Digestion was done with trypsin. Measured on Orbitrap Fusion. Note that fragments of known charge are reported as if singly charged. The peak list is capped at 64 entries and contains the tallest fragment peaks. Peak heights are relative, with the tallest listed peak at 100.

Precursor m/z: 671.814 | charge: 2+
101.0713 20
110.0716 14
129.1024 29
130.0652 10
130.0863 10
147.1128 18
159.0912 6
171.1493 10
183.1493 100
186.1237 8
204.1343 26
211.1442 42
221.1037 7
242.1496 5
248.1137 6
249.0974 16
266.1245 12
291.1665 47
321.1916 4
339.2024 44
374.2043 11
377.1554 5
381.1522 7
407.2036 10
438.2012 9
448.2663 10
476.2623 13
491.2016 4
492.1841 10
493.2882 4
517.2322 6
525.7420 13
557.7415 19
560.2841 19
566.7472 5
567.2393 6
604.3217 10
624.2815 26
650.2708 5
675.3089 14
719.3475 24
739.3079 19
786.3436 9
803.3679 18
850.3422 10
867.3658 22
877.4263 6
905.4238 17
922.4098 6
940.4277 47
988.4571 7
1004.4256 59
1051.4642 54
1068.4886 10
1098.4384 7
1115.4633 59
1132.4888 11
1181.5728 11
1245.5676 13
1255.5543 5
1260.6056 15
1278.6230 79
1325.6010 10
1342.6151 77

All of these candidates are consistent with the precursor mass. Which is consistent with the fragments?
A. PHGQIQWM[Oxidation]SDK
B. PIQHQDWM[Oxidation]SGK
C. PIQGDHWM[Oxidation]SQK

Best fit: B
The b and y ions that match come to 2 for A, 17 for B and 7 for C.

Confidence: 0.99
Assignments: 147.1128: y1, 204.1343: y2, 291.1665: y3, 438.2012: y4, 624.2815: y5, 739.3079: y6, 867.3658: y7, 1004.4256: y8, 1132.4888: y9, 566.7472: y9^2, 1245.5676: y10, 211.1442: b2, 339.2024: b3, 476.2623: b4, 604.3217: b5, 719.3475: b6, 905.4238: b7, 129.1024: y1-18, 130.0863: y1-17, 186.1237: y2-18, 374.2043: y4-64, 560.2841: y5-64, 675.3089: y6-64, 803.3679: y7-64, 850.3422: y7-17, 940.4277: y8-64, 1068.4886: y9-64, 1115.4633: y9-17, 557.7415: y9-18^2, 1181.5728: y10-64, 321.1916: b3-18, 988.4571: b8-64, 183.1493: a2, 448.2663: a4, 877.4263: a7, 1342.6151: p, 242.1496: int(IQ), 266.1245: int(QH), 381.1522: int(HQD), 101.0713: imm Q, 110.0716: imm H, 159.0912: imm W